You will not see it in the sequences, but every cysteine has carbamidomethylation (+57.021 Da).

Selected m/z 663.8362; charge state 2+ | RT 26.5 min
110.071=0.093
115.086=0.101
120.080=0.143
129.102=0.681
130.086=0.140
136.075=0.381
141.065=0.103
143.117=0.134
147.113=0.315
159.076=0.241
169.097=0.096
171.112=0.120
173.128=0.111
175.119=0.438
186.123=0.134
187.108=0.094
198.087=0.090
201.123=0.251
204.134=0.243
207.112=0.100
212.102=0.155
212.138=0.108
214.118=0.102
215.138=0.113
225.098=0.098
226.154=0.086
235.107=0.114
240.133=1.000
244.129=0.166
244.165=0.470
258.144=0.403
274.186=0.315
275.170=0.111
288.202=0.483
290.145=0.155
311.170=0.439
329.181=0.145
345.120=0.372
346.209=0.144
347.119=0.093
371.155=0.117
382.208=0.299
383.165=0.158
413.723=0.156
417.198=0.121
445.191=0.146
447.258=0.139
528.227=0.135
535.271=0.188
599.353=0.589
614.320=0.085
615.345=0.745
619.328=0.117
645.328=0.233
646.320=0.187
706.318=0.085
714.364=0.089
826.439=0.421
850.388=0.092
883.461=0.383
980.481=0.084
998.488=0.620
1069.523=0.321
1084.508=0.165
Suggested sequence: GTVADGPNPATAAGK, 0.99
Mods: none; Molecular formula: C55H91N17O21; Monoisotopic mass: 1325.6575 Da; Precursor mass error: +0.2 ppm
Peak labels: 240.133 b3-H2O | 615.345 y7 | 129.102 y1-H2O | 998.488 y11 | 311.170 b4-H2O | 826.439 y9 | 258.144 b3 | 883.461 y10 | 1069.523 y12 | 147.113 y1 | 201.123 internal TV | 204.134 y2 | 159.076 b2 | 535.271 y12++ | 244.129 internal ATA | 413.723 y9++ | 212.102 internal PN | 329.181 b4 | 346.209 y4 | 130.086 y1-NH3 | 447.258 y5 | 186.123 y2-H2O | 143.117 internal VA-CO | 171.112 internal VA | 275.170 y3 | 173.128 internal TV-CO | 141.065 b2-H2O | 169.097 internal PA | 187.108 y2-NH3 | 980.481 y11-H2O

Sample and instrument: Proteins were digested with trypsin. For these measurements the instrument was Q Exactive Plus and fragmentation was done by HCD.